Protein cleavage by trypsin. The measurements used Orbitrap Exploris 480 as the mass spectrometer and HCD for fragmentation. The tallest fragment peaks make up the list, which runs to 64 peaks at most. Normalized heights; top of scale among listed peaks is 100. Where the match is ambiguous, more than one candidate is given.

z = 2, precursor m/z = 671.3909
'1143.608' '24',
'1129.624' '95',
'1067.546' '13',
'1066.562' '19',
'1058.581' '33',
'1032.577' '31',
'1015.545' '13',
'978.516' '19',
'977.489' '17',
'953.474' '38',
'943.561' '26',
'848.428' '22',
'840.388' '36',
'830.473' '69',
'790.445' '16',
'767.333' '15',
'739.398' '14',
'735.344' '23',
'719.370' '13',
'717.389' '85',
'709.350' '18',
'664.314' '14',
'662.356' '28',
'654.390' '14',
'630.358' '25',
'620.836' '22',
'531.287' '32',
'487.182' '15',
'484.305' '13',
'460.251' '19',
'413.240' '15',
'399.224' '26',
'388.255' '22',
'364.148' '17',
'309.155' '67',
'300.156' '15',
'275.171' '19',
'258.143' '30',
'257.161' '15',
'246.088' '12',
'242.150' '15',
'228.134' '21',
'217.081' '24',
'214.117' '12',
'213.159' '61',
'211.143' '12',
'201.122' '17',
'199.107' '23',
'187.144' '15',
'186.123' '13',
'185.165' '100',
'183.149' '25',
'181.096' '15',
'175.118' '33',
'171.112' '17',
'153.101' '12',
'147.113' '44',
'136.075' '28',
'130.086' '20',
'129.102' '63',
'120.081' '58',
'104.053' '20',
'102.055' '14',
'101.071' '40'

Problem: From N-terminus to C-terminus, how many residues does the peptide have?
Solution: 13 residues.

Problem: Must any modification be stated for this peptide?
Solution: None.

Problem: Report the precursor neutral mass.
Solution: In daltons, 1340.767, from (m/z − 1.00728) × 2.

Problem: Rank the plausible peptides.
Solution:
- LVADLLSVAGIDR (confidence 99%)

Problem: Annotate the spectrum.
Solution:
175.118 y1
185.165 a2
213.159 b2
228.134 int. VAG
242.150 int. AGI
258.143 int. SVA
300.156 int. ADL
399.224 b4
413.240 int. ADLL
460.251 y4
531.287 y5
630.358 y6
717.389 y7
830.473 y8
943.561 y9
1058.581 y10
1129.624 y11

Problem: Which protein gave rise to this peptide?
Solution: ribose-phosphate diphosphokinase (BT_0748, Q8A9R7, Bacteroides thetaiotaomicron), residues 106 to 118 (shared; other genes: 8).